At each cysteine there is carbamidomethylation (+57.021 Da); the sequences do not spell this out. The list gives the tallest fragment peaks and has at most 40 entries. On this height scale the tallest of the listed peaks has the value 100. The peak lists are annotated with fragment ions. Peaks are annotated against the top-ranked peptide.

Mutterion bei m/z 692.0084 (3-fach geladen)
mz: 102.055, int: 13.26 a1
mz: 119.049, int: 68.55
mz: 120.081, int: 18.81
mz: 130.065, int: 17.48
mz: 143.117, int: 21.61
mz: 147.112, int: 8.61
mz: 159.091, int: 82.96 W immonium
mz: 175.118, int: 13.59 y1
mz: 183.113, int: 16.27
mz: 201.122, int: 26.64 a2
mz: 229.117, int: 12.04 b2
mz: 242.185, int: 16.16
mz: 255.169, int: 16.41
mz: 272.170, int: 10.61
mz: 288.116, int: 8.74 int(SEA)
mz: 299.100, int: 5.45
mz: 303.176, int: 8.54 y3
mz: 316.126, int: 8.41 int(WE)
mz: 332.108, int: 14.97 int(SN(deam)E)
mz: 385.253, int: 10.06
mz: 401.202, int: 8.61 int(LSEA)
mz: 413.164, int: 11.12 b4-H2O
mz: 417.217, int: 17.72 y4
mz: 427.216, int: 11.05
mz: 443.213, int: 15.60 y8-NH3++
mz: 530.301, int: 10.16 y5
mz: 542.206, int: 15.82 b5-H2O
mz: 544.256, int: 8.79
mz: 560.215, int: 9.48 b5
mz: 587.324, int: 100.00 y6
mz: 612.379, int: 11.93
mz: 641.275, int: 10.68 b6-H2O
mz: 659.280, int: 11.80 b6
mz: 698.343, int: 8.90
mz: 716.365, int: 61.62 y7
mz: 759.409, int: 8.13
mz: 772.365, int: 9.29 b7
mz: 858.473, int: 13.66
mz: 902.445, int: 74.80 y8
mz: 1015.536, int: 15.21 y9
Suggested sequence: EVSN(deam)EVLSEAIWEGLNAGR
Est. probability: 95%
Mods: deamidation on N4
Chemical formula: C89H140N24O33
Calculated mass: 2073.0015 Da
Error: +0.9 ppm
Explained intensity: 67%
From protein: Citrate synthase, mitochondrial (cs, Q553V1)
Residues: 314-332
Observed mass: 2073.003 Da

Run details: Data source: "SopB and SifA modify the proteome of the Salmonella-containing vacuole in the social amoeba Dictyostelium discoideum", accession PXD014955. The study's record names Dictyostelium discoideum and Salmonella enterica subsp. enterica serovar Typhimurium str. 14028S. Experimental condition: fraction: gel slice 6. Proteins were cut into peptides with trypsin. Setup: Q Exactive, HCD.